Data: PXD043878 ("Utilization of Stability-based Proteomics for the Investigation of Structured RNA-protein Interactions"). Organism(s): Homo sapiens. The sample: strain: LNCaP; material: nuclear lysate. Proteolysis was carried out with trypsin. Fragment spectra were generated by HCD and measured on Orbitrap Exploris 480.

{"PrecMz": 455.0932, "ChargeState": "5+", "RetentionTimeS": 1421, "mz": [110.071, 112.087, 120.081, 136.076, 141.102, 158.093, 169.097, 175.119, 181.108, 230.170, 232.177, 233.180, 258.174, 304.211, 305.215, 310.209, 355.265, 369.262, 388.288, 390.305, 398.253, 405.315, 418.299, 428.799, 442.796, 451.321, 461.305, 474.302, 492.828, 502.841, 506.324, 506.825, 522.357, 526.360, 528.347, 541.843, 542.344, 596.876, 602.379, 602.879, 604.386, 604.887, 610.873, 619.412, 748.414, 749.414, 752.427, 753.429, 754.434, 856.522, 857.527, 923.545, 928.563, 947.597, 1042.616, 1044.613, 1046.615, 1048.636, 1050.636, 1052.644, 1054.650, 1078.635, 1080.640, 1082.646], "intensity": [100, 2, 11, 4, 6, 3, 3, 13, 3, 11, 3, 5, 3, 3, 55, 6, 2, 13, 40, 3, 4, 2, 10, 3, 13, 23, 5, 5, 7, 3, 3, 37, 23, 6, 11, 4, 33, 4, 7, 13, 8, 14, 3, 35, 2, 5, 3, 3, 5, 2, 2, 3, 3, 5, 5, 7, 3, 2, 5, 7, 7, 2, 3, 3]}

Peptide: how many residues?
The peptide is 9 residues long.

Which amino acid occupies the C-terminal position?
K (lysine).

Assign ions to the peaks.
[(451.321, "y1"), (522.357, "y2"), (619.412, "y3"), (310.209, "y3^2"), (526.360, "y4^2"), (369.262, "b1^2"), (442.796, "b2^2"), (506.825, "b3^2"), (542.344, "b4^2"), (610.873, "b5^2"), (602.379, "y3-NH3"), (141.102, "internal-PA-CO"), (169.097, "internal-PA"), (110.071, "imm(H)"), (120.081, "imm(F)"), (305.215, "cleaved tag")]

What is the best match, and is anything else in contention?
[TMTpro]-K[TMTpro]FQAHK[TMTpro]PAK[TMTpro]
Match probability: 0.99

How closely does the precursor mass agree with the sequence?
The expected m/z is 455.0947, making the error -3.2 ppm.

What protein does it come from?
Leydig cell tumor 10 kDa protein homolog (C19orf53, Q9UNZ5), residues 7 to 15.

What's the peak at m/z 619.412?
Assignment for m/z 619.412: y3, i.e. the last 3 residues (PAK), charge 1+.

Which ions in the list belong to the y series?
y1, y2, y3 and y4.